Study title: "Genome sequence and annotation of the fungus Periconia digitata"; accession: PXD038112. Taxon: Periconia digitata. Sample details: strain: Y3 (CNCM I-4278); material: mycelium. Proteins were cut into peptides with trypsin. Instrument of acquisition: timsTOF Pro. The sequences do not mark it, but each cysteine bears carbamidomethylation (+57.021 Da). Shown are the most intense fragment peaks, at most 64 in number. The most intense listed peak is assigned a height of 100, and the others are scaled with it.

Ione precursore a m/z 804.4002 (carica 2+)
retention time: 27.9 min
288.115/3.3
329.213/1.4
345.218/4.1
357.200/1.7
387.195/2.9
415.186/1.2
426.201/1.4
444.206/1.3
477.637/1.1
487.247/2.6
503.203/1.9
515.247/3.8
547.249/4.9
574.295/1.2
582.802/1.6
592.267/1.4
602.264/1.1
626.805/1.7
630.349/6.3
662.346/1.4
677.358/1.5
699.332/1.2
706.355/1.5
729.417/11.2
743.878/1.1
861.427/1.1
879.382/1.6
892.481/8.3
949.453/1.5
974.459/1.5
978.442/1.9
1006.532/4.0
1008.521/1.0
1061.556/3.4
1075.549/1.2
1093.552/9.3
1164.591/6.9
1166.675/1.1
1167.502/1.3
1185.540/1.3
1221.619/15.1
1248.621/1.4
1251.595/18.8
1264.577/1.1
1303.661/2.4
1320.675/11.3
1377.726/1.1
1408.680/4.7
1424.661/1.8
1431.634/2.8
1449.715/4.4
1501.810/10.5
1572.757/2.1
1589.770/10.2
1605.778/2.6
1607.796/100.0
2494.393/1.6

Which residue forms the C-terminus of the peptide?
Arginine (R)

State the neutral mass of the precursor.
It is 1606.786 Da, since (m/z − 1.00728) × 2 gives that value.

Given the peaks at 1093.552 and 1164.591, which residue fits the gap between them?
Between the peaks lies a gap of 71.039, matching alanine (A), for which the residue mass is 71.037.

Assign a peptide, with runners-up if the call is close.
SAEVGASNYVDAVVAR
Confidence in the match: secure
Other candidates: none found

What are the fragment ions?
288.12: b3, 345.22: y3, 426.20: b5-H2O, 444.21: b5, 487.25: a6, 515.25: b6, 574.30: y11-NH3^2, 582.80: y11^2, 602.26: b7, 630.35: y6, 729.42: y7, 879.38: b9, 892.48: y8, 978.44: b10, 1006.53: y9, 1075.55: y10-H2O, 1093.55: y10, 1164.59: y11, 1221.62: y12, 1303.66: y13-NH3, 1320.68: y13, 1449.72: y14, 1607.80: precursor

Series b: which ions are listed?
b3, b5, b6, b7, b9 and b10.